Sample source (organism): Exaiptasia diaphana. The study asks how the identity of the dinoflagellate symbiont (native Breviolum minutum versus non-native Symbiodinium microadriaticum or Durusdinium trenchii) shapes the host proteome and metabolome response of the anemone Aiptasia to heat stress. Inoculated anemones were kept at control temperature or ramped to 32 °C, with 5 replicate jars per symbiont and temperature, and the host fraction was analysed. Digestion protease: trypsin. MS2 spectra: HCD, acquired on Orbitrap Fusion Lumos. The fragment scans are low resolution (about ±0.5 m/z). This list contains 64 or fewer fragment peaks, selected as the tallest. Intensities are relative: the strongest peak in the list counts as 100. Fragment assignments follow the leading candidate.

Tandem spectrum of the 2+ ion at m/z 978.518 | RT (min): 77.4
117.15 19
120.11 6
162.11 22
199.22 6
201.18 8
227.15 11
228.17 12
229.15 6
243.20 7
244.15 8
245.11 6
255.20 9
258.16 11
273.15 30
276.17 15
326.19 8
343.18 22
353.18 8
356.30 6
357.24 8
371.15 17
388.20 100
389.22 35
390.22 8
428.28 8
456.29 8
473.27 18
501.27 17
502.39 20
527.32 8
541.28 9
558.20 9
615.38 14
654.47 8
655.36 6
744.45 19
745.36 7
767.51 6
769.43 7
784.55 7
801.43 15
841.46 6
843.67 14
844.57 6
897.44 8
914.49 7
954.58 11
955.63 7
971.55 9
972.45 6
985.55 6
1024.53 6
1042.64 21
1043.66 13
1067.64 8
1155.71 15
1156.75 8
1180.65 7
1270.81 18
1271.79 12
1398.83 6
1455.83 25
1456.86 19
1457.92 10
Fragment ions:
276.17  y_2
502.39  y_4
615.38  y_5
744.45  y_6
843.67  y_7
971.55  y_8
1042.64  y_9
1155.71  y_10
1270.81  y_11
1398.83  y_12
1455.83  y_13
273.15  b_2
388.20  b_3
501.27  b_4
558.20  b_5
801.43  b_7
914.49  b_8
985.55  b_9
258.16  y_2-H2O
954.58  y_8-NH3
1024.53  y_9-H2O
255.20  b_2-H2O
371.15  b_3-NH3
541.28  b_5-NH3
897.44  b_8-NH3
117.15  a_1
473.27  a_4
745.36  y_6 isotope
844.57  y_7 isotope
955.63  y_8-NH3 isotope
972.45  y_8 isotope
1043.66  y_9 isotope
1156.75  y_10 isotope
1271.79  y_11 isotope
1456.86  y_13 isotope
Best hit: (cam)-SQDIGQDLAQVELLIEK
P(correct): 70%
Alternatives: another sequence or form (30%)
Observed mass: 1955.021 Da